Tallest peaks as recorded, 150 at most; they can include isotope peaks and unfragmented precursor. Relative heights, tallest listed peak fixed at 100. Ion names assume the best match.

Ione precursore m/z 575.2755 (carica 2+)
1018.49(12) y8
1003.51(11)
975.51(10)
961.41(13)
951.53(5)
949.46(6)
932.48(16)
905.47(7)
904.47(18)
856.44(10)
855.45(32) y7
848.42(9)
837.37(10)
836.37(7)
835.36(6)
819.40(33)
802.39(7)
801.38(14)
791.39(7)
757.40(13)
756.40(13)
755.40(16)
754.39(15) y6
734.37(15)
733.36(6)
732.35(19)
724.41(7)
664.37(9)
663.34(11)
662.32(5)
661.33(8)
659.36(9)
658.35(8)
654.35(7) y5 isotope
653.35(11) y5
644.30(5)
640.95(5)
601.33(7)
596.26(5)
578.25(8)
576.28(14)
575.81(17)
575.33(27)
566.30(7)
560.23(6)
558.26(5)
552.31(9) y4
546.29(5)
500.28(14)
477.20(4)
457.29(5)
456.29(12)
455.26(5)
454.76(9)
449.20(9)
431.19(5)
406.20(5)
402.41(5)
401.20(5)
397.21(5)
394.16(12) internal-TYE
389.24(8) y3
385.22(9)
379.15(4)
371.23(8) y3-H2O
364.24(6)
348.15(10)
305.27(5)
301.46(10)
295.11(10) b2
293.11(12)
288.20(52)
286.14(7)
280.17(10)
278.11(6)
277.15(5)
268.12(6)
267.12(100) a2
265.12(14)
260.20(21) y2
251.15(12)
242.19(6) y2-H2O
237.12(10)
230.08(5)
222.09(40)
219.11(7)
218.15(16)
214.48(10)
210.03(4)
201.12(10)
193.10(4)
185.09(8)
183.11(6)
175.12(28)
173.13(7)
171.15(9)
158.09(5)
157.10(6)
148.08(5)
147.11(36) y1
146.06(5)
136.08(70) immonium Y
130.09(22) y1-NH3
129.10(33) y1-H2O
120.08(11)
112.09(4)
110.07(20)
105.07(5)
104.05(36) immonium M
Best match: MYTTTYELK, confident
Modifications: none
Chemical formula: C52H80N10O17S
Intensity explained: 33%
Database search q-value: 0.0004
Observed mass: 1148.536 Da

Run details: Sample origin: Sus scrofa domesticus. The proteins had been digested by trypsin. Fragmentation by HCD; spectra measured on Q Exactive HF.